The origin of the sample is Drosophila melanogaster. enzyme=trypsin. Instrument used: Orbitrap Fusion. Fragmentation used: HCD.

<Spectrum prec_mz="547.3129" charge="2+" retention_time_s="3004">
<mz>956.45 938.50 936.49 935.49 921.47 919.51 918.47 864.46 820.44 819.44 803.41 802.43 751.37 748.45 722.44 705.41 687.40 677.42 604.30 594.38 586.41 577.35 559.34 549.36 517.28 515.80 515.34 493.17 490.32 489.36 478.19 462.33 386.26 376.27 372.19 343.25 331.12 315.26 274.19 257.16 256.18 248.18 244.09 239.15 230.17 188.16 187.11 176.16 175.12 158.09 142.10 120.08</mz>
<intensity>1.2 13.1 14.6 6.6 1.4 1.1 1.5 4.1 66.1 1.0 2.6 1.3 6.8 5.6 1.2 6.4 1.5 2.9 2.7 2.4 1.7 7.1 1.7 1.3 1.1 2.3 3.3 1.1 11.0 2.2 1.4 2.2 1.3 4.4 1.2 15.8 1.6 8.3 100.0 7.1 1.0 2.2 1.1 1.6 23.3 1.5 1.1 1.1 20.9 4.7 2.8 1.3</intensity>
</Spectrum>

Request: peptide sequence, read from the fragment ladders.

Taking the precursor at m/z 547.3129 with its charge of 2+, we get a neutral mass of 1092.611 Da.

y ladder from the C-terminus, baseline water + proton = 19.018:
y1 175.12: +156.10 = R
y2 274.19: +99.07 = V
y4 517.28: +243.09 = maybe D + Q, or E + N, or G + W; order not shown
y5 604.30: +87.02 = S
y6 751.37: +147.07 = F
Subtracting the last y ion from MH+: 342.25 = L/I with the terminal +229.16

b series | from N-terminus | start H+ (1.007):
b1 343.25: +342.24 = L/I with the terminal +229.16
b2 490.32: +147.07 = F
b3 577.35: +87.03 = S
b4 705.41: +128.06 = Q
b5 820.44: +115.03 = D
b6 919.51: +99.07 = V
Last b ion to whole peptide (MH+, less water): 156.10 = R

Peptide match (+229.16)-LFSQDVR; calc. mass 1092.613 Da. Telling L from I takes more than these masses.

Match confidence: 99%
Fragment annotation:
m/z 120.08: immonium F
m/z 158.09: y1-NH3
m/z 175.12: y1
m/z 230.17: tag ion
m/z 244.09: QD internal
m/z 256.18: y2-H2O
m/z 257.16: y2-NH3
m/z 274.19: y2
m/z 315.26: a1
m/z 331.12: SQD internal
m/z 343.25: b1
m/z 372.19: y3-NH3
m/z 462.33: a2
m/z 478.19: FSQD internal
m/z 490.32: b2
m/z 517.28: y4
m/z 549.36: a3
m/z 559.34: b3-H2O
m/z 577.35: b3
m/z 604.30: y5
m/z 677.42: a4
m/z 687.40: b4-H2O
m/z 705.41: b4
m/z 751.37: y6
m/z 802.43: b5-H2O
m/z 803.41: b5-NH3
m/z 820.44: b5
m/z 919.51: b6